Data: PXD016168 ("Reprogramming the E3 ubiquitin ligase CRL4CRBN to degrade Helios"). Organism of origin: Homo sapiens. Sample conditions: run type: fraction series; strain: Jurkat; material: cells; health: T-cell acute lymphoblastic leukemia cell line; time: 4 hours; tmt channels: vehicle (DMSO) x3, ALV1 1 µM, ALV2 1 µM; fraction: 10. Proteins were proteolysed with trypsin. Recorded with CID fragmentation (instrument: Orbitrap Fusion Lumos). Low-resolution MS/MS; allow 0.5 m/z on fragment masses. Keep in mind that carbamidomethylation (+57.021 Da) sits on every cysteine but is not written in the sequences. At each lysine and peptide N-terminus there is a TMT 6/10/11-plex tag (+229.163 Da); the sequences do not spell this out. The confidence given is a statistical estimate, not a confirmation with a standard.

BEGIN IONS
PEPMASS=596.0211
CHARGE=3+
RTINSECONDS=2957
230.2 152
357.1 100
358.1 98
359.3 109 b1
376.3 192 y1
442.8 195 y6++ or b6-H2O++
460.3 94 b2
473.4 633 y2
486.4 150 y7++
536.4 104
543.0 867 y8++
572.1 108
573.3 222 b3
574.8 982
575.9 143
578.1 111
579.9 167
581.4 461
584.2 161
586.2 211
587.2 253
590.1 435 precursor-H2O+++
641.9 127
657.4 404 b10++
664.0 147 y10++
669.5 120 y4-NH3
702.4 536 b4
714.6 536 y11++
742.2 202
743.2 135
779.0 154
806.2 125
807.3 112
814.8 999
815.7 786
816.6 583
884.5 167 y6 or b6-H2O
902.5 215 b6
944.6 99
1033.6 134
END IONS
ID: ETIELSPTGRPK
Estimated confidence: 0.99
PTMs: only the fixed ones; Intensity explained: 44%; Backbone bonds with an ion: 8 of 11; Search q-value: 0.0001